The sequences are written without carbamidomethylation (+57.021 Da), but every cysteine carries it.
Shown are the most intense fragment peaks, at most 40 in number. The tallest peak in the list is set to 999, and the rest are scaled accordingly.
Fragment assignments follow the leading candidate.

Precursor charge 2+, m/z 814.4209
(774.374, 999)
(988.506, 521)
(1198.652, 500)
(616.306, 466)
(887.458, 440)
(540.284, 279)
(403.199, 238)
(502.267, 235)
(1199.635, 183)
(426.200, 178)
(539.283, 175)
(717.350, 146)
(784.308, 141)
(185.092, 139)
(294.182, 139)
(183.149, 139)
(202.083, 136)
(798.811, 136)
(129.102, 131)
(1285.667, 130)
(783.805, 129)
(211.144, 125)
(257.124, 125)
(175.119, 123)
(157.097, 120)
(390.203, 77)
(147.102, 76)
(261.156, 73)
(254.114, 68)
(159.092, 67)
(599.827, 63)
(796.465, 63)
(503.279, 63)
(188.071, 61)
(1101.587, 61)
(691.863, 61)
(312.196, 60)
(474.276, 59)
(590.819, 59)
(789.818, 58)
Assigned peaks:
175.119,y1 +R
390.203,y3 +SQ
616.306,y5 +PE
717.350,y6 +T
774.374,y7 +G
887.458,y8 +I
988.506,y9 +T
1101.587,y10 +L
1198.652,y11 +P
599.827,y11++
1285.667,y12 +S
691.863,y13++ +P
590.819,y11-H2O++
157.097,internal SP-CO
183.149,internal PL-CO
185.092,internal SP
211.144,internal PL
Top candidate: ASSPSPLTIGTPESQR
Confidence: confident, 99%
Calculated monoisotopic mass: 1626.8213 Da; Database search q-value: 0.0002; Source protein: mRNA-decapping enzyme 1A (DCP1A, Q9NPI6); Location: 521-536; Organism: Homo sapiens; Stretches of unproven order: A1-S3, P12-E13, S14-Q15

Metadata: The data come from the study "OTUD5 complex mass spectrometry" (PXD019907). Organism(s): Homo sapiens. Recorded for this sample: strain: Hep3B; material: nuclear extract; genotype: stable Flag-OTUD5 overexpression; treatment: bait: Flag-OTUD5; medium: DMEM with 10% FBS; extract: anti-Flag M2 immunoprecipitation. The digestion used trypsin. How were the spectra acquired? On Q Exactive HF, using HCD.